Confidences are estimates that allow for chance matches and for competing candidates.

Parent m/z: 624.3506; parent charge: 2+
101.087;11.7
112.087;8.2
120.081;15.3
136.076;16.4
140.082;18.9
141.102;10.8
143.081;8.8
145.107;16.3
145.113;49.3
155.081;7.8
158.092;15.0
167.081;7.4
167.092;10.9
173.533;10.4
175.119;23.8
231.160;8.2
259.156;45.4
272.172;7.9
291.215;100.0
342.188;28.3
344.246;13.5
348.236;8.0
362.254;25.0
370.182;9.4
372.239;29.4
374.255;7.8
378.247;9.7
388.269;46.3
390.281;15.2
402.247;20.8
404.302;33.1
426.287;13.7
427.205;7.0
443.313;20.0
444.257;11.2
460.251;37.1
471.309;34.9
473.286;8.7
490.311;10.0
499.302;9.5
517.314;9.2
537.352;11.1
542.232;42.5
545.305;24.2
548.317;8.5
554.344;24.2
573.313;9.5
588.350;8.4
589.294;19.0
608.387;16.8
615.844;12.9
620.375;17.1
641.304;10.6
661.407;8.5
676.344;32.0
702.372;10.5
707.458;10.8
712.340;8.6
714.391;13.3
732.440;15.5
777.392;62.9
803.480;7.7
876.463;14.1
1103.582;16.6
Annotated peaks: 777.392 = y7 | 259.156 = b1 | 471.309 = b3 | 676.344 = y6 | 372.239 = b2 | 554.344 = b4-H2O | 545.305 = y5 | 175.119 = y1 | 443.313 = a3 | 158.092 = y1-NH3 | 876.463 = y8 | 344.246 = a2 | 444.257 = y4 | 112.087 = Imm-R-NH3 | 231.160 = a1 | 272.172 = y2
Shortlist: {"[+144.1021]-NLVTMTTAPR": "99%"}
Modified residues: an iTRAQ 4-plex tag on the N-terminus
Molecular formula: C50[13C]3H94N15[15N]O16S
Explained intensity: 31%
Cleavages seen: 8 of 9
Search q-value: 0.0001
Source protein: Amine oxidase [copper-containing] 3 (AOC3, Q16853)
Organism: Homo sapiens
Stretches of unproven order: T7-A8

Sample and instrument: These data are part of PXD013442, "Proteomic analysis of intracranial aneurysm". The sample was prepared from Homo sapiens. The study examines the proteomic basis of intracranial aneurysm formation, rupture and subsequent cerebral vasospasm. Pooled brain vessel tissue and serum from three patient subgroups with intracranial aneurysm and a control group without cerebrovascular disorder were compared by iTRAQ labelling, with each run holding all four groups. The sample: material: brain vessel tissue; groups in itraq mix: control and three intracranial aneurysm subgroups (pooled). The proteins had been digested by trypsin. The fragmentation method was HCD, and the measurements were made on LTQ Orbitrap.